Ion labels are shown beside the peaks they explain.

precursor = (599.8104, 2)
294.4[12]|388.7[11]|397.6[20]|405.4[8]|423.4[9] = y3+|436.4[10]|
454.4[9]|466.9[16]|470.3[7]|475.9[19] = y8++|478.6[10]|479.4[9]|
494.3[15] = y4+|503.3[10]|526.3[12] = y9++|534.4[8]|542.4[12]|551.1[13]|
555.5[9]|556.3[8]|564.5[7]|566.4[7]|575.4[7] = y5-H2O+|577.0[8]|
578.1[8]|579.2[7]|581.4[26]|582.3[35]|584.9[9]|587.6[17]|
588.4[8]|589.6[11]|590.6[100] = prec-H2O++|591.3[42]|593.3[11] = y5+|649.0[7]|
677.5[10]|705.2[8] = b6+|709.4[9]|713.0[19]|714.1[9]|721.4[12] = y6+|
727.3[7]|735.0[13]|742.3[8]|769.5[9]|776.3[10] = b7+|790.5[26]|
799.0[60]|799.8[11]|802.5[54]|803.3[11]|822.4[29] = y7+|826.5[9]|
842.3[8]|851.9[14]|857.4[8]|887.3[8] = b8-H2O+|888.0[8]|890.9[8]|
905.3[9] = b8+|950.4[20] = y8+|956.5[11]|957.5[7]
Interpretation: FTQTQVAEFK
Match probability: 99%
Molecular formula: C55H83N13O17
Theoretical neutral mass: 1197.6030 Da
Precursor error: +2.7 ppm
Bond coverage: 8 of 9
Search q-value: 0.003
Source protein: EF-hand domain-containing protein (BEMITA_LOCUS13021, A0A9P0FA61)
Location: 59-68
Taxon: Bemisia tabaci
Precursor neutral mass: 1197.606 Da

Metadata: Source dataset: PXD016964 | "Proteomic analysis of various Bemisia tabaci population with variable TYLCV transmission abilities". The sample is from Bemisia tabaci. Conditions of this sample: material: whole adult insects; medium: cotton seedlings. The peptides come from proteins digested with trypsin. Analysis was carried out on LTQ Orbitrap Velos. Fragment m/z values are accurate only to about 0.5.